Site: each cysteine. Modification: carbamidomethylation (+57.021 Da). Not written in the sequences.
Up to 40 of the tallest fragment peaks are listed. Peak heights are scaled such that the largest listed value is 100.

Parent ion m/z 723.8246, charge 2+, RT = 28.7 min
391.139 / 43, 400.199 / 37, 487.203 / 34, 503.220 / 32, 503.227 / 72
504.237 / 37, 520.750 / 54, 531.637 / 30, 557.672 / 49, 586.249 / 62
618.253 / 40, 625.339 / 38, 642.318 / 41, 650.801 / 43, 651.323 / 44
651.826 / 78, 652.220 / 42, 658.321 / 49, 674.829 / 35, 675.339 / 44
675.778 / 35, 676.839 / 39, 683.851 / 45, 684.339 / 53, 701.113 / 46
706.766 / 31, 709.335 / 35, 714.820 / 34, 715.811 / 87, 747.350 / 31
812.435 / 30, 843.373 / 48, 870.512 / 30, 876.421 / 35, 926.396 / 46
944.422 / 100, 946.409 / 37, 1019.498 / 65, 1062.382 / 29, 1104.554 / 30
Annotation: 503.23 -> y3 | 400.20 -> b3 | 586.25 -> b5 | 843.37 -> b7 | 944.42 -> b8 | 926.40 -> b8-H2O | 520.75 -> b9-NH3^2 | 674.83 -> precursor-H3PO4^2 | 714.82 -> precursor-H2O^2
Proposed peptide: RQDADAWTLY(+79.97)K - fairly high
Elemental formula: C61H92N17O22P
Calculated mass: 1445.6340 Da
Precursor error: +0.4 ppm
Matched intensity: 27%
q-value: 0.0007
Source protein: Nonsense-mediated mRNA decay factor SMG5 (SMG5, Q9UPR3)
Location: 937-947
Taxon: Homo sapiens
Order taken from the database: R1-D3, A4-D5, A6-W7, L9-K11

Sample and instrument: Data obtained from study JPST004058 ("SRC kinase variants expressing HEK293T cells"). Sample organism: Homo sapiens. Recorded for this sample: strain: HEK293T; material: cell lysate; extract: TiO2 phosphopeptide enrichment. Protein digestion was performed with trypsin.